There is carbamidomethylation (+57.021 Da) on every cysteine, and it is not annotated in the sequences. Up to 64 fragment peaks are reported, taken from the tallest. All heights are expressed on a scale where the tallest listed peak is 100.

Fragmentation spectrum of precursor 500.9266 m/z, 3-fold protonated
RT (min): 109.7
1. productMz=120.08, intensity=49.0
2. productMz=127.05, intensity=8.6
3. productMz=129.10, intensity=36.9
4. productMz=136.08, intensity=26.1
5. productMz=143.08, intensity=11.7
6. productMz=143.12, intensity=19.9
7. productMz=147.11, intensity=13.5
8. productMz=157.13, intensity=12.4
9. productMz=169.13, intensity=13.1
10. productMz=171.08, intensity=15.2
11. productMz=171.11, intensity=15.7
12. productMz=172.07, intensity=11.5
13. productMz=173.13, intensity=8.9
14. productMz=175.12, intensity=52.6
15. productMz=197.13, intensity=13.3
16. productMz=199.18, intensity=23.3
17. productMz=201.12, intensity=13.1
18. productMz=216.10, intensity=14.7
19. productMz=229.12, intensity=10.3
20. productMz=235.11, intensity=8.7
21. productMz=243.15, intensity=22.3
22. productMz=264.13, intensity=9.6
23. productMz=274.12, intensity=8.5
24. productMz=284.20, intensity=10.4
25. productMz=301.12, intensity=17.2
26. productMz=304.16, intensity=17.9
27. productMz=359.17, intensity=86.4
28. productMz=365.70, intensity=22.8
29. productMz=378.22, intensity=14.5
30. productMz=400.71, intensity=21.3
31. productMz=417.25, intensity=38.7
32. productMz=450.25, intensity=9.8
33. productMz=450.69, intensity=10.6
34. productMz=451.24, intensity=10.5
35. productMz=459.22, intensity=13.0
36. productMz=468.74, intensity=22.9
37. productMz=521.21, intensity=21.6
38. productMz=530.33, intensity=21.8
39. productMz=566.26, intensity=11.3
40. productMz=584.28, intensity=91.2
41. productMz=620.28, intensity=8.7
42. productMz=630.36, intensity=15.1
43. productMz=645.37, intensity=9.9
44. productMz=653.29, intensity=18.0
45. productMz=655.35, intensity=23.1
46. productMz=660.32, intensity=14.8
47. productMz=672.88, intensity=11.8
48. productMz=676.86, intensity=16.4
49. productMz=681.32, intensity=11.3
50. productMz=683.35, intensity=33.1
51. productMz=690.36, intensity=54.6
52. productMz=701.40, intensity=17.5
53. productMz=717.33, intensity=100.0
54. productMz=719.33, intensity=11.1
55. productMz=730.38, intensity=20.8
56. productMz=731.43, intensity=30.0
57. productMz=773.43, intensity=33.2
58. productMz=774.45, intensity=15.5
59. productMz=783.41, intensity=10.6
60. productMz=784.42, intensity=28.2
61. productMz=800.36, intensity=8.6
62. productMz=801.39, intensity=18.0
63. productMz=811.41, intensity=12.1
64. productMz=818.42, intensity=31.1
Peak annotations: 175.12: y1; 304.16: y2; 417.25: y3; 530.33: y4; 690.36: y5; 818.42: y6; 264.13: b5^2+; 584.28: b6; 683.35: b7; 811.41: b8; 801.39: y6-17; 400.71: y6-18^2+; 450.25: y7-18^2+; 655.35: a7; 783.41: a8
Assignment: RSPEGGVQCILER - 99%
Elemental formula: C61H105N21O21S | Calculated monoisotopic mass: 1499.7515 Da | Error: +4.3 ppm | Matched intensity: 31% | Backbone bonds with an ion: 8 of 12

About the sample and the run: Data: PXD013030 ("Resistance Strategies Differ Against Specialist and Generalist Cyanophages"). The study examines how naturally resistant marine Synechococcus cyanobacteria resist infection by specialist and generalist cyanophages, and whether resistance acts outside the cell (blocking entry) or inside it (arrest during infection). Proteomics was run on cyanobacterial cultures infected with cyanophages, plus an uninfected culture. Sample details: organism: Synechococcus; treatment: cyanophage infection. The protease used was trypsin. Run on Q Exactive, fragmented with HCD.